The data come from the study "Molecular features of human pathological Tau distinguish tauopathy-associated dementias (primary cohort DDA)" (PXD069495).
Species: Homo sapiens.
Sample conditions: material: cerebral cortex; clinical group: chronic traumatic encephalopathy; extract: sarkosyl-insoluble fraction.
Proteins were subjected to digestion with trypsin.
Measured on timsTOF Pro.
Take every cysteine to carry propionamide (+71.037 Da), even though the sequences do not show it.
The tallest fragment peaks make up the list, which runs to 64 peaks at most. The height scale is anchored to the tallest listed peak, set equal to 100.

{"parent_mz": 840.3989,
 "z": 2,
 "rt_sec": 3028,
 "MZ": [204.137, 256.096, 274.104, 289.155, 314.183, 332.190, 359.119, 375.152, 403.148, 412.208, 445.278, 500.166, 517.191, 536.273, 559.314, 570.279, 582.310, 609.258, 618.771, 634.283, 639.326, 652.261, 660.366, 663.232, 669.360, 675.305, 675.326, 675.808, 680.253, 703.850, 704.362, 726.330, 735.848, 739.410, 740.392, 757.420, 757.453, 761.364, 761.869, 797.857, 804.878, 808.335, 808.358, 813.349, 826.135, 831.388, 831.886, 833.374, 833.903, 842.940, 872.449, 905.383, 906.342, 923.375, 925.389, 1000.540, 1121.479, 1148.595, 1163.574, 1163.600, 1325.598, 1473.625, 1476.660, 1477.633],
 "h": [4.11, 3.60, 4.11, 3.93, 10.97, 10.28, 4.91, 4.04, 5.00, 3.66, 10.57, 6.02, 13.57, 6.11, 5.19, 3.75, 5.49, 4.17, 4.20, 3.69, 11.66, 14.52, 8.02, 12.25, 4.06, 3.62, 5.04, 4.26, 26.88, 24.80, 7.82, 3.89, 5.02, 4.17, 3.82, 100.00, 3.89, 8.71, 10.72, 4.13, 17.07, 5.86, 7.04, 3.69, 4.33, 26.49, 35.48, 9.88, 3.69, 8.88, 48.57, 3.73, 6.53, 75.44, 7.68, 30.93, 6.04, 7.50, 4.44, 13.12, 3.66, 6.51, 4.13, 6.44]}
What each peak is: [(204.137, "y2"), (256.096, "b3-H2O"), (274.104, "b3"), (314.183, "y3-H2O"), (332.190, "y3"), (359.119, "internal DEN"), (375.152, "a4"), (403.148, "b4"), (445.278, "y4"), (500.166, "b5-NH3"), (517.191, "b5"), (559.314, "y5"), (582.310, "y10 2+"), (609.258, "b11-H2O 2+"), (639.326, "y11 2+"), (652.261, "a6"), (660.366, "y6"), (663.232, "b6-NH3"), (680.253, "b6"), (703.850, "y12 2+"), (739.410, "y7-H2O"), (740.392, "y7-NH3"), (757.420, "y7"), (761.364, "y13 2+"), (761.869, "y13 2+ isotope"), (804.878, "y14 2+"), (808.358, "b7"), (831.388, "parent-H2O 2+"), (831.886, "parent-NH3 2+"), (872.449, "y8"), (906.342, "b8-NH3"), (923.375, "b8"), (1000.540, "y9"), (1121.479, "b10"), (1163.600, "y10"), (1476.660, "b13")]
First choice: ASDENYKDPTNLQGK
Conf.: high
Monoisotopic mass: 1678.7798 Da; Precursor mass error: +2.0 ppm; Intensity explained: 80%; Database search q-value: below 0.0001; Protein: Spectrin alpha chain, non-erythrocytic 1 (SPTAN1, Q13813); Protein's organism: Homo sapiens; Neutral mass: 1678.783 Da; Peptide ends: one end was not made by the enzyme; Order not fixed by the main ion series: G14-K15